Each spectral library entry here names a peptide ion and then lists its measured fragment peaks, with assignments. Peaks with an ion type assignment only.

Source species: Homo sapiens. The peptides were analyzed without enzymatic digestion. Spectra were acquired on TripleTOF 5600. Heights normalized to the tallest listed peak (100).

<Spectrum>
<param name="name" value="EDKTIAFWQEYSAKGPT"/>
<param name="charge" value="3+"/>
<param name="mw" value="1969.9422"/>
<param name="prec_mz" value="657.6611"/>
<mz>120.082 136.075 159.089 200.138 256.125 258.108 287.174 315.145 355.167 402.230 456.212 474.222 560.302 587.311 723.361 787.396 805.419 852.412 963.445 991.495 1166.580</mz>
<ab>49.0 87.0 100.0 22.7 34.3 30.9 33.3 37.9 22.6 59.0 33.3 20.0 36.2 26.6 74.7 64.3 42.6 29.1 19.1 22.4 33.5</ab>
<annotation>"imm. F" "imm. Y" "imm. W" "AK internal" "y(3)-H2O" "QE internal" "SAK internal" "WQ internal" "b(3)-H2O" "y(4)" "b(4)-H2O" "b(4)" "y(6)" "b(5)" "y(7)" "b(7)-H2O" "b(7)" "y(8)" "y(9)-NH3" "b(8)" "y(10)"</annotation>
</Spectrum>
Conf.: 99%